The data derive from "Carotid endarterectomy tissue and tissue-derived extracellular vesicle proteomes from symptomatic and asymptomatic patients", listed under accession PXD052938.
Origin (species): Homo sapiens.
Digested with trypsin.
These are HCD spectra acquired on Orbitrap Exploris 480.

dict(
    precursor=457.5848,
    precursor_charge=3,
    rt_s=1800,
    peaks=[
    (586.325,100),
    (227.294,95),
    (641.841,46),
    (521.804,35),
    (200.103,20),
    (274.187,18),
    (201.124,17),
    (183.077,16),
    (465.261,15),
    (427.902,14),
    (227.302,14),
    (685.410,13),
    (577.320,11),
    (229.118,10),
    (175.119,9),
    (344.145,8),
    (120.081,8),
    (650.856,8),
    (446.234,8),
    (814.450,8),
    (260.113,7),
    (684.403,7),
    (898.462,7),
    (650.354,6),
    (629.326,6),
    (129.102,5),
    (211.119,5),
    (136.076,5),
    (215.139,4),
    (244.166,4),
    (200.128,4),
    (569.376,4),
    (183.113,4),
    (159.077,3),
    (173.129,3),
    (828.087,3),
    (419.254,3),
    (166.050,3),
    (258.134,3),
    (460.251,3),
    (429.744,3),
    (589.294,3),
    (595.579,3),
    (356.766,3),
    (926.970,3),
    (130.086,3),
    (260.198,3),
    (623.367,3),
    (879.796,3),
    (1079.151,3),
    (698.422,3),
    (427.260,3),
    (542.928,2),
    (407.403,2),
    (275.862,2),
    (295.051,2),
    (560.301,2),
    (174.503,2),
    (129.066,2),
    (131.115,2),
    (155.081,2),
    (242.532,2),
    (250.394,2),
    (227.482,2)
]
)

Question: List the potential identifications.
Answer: AQELARLEGEVR
Chance of being right: 0.99
Could also be: none

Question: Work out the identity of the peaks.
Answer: 175.119 = y1 | 274.187 = y2 | 460.251 = y4 | 589.294 = y5 | 429.744 = y7(2+) | 465.261 = y8(2+) | 521.804 = y9(2+) | 586.325 = y10(2+) | 650.354 = y11(2+) | 200.103 = b2 | 577.320 = y10-H2O(2+) | 641.841 = y11-NH3(2+) | 183.077 = b2-NH3 | 201.124 = internal EV-CO | 229.118 = internal EV | 650.856 = y11(2+)+i